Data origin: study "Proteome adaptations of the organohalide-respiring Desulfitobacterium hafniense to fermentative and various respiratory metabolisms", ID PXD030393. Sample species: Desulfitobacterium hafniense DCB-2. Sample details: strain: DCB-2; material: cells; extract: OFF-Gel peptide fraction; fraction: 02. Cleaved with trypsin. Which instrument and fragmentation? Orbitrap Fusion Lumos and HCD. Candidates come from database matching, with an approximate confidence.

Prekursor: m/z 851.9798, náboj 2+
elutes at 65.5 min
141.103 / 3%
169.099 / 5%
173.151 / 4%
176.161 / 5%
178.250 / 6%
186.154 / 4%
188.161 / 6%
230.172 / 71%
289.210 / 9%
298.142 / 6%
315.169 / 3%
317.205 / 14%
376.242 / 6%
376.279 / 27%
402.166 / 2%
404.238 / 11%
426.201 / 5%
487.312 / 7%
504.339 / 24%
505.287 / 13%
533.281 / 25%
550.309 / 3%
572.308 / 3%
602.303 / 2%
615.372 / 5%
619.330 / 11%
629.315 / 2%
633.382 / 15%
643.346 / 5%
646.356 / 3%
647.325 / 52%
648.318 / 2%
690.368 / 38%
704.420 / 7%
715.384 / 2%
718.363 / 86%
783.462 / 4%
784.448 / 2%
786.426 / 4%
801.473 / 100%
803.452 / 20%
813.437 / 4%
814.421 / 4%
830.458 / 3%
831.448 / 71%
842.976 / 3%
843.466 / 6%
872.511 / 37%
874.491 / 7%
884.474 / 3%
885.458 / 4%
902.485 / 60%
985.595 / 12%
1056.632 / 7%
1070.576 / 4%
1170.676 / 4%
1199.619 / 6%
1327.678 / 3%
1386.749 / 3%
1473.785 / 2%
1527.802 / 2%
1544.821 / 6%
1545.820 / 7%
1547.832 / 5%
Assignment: [+229.1629]-SSENALAPAEQK[+229.1629], probability 99%
Modifications: a TMT 6/10/11-plex tag on the N-terminus and a TMT 6/10/11-plex tag on K12
Backbone bonds with an ion: 11 of 11
Protein match: Propeptide PepSY amd peptidase M4 (Dhaf_1316, B8G254)
Position in protein: 312-323
Protein's organism: Desulfitobacterium hafniense
Fragment annotation: 141.103 AP-CO internal; 169.099 AP internal; 230.172 intact tag; 289.210 a1; 298.142 PAE internal; 317.205 b1; 376.242 a2; 376.279 y1; 402.166 SENA internal; 404.238 b2; 426.201 PAEQ internal; 487.312 y2-NH3; 504.339 y2; 505.287 a3; 533.281 b3; 615.372 y3-H2O; 619.330 a4; 629.315 b4-H2O; 633.382 y3; 647.325 b4; 690.368 a5; 704.420 y4; 718.363 b5; 783.462 y5-H2O; 784.448 y5-NH3; 801.473 y5; 803.452 a6; 813.437 b6-H2O; 814.421 b6-NH3; 831.448 b6; 842.976 parent-H2O++; 843.466 parent-NH3++; 872.511 y6; 874.491 a7; 884.474 b7-H2O; 885.458 b7-NH3; 902.485 b7; 985.595 y7; 1056.632 y8; 1070.576 b9; 1170.676 y9; 1199.619 b10; 1327.678 b11; 1386.749 y11